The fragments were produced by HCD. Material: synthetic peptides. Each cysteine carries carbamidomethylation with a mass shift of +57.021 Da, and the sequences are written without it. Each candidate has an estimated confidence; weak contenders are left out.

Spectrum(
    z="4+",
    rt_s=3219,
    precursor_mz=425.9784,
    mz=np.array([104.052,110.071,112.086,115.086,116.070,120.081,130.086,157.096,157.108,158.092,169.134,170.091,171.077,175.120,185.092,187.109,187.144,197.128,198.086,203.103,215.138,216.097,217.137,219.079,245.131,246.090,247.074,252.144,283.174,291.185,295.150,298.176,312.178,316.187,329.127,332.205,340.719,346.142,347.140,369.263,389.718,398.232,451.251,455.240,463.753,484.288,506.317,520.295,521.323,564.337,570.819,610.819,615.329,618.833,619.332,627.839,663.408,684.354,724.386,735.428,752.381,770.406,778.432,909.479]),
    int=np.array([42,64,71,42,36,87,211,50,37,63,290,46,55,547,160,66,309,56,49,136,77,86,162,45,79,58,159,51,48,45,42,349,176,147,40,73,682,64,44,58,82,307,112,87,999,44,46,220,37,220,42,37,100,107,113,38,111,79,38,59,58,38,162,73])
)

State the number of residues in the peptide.
Length: 14 residues.

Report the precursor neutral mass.
By the relation M = (m/z − 1.00728) × 4, M is 1699.884 Da.

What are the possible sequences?
TTLMNTLMDVLRHR (confident, 99%)

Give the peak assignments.
175.120: y1
312.178: y2
291.185: y4²⁺
340.719: y5²⁺
398.232: y6²⁺
463.753: y7²⁺
520.295: y8²⁺
570.819: y9²⁺
627.839: y10²⁺
203.103: b2
316.187: b3
157.108: y1-H2O
158.092: y1-NH3
295.150: y2-NH3
451.251: y3-NH3
564.337: y4-NH3
663.408: y5-NH3
332.205: y5-NH3²⁺
778.432: y6-NH3
389.718: y6-NH3²⁺
909.479: y7-NH3
455.240: y7-NH3²⁺
618.833: y10-H2O²⁺
619.332: y10-NH3²⁺
684.354: y11-H2O²⁺
185.092: b2-H2O
298.176: b3-H2O
187.144: int(TL-CO)
197.128: int(TL-H2O)
198.086: int(NT-H2O)
215.138: int(TL)
216.097: int(NT)
217.137: int(LM-CO)
219.079: int(MD-CO)
245.131: int(LM)
246.090: int(MN)
247.074: int(MD)
329.127: int(MNT-H2O)
346.142: int(MDV)
347.140: int(MNT)
369.263: int(VLR)
484.288: int(DVLR)
506.317: int(VLRH)
104.052: imm(M)
110.071: imm(H)
112.086: imm(R-NH3)

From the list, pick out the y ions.
y1, y2, y4, y5, y6, y7, y8, y9 and y10.

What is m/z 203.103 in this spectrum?
At m/z 203.103 the ion is b2, which denotes the first 2 residues (TT), charge 1+.

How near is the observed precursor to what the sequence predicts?
Theoretical m/z = 425.9788, thus error = -1.0 ppm.